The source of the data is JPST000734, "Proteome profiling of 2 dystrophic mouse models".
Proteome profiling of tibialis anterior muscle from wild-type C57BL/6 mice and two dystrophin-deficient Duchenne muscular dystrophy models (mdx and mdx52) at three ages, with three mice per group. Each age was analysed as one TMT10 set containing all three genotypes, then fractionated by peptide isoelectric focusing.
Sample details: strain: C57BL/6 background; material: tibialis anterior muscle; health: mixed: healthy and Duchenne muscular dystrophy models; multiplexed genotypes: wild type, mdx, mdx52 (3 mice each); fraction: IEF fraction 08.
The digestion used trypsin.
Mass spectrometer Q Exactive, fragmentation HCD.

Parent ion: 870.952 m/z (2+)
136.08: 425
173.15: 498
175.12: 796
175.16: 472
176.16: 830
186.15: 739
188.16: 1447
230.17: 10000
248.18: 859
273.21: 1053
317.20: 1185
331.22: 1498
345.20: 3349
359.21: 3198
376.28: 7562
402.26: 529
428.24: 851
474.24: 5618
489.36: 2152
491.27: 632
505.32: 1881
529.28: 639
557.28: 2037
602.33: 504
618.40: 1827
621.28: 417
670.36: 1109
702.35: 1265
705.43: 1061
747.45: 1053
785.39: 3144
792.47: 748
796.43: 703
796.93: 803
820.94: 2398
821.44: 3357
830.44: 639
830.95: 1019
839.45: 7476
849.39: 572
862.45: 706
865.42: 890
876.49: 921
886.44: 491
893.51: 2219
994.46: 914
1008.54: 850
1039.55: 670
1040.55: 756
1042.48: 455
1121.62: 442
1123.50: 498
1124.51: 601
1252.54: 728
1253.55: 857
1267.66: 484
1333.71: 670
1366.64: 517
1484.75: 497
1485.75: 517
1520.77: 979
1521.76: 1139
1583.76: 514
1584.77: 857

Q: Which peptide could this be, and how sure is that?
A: [TMT6plex]-EDK[Succinyl]YEEEIK[TMT6plex]
Reliability: 0.90
Other possibilities: none found

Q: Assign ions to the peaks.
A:
mz,ion
136.08,Y immonium
230.17,intact tag
331.22,a1
359.21,b1
376.28,y1
474.24,b2
489.36,y2
618.40,y3
702.35,b3
747.45,y4
862.45,p-NH3(2+)
865.42,b4
876.49,y5
994.46,b5
1039.55,y6
1040.55,y6 M+1
1123.50,b6
1124.51,b6 M+1
1252.54,b7
1253.55,b7 M+1
1267.66,y7

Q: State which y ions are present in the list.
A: y1, y2, y3, y4, y5, y6 and y7.

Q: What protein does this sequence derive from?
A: Tropomyosin beta chain (Tpm2, P58774), residues 218 to 226 (not unique: other genes encoding it, 4).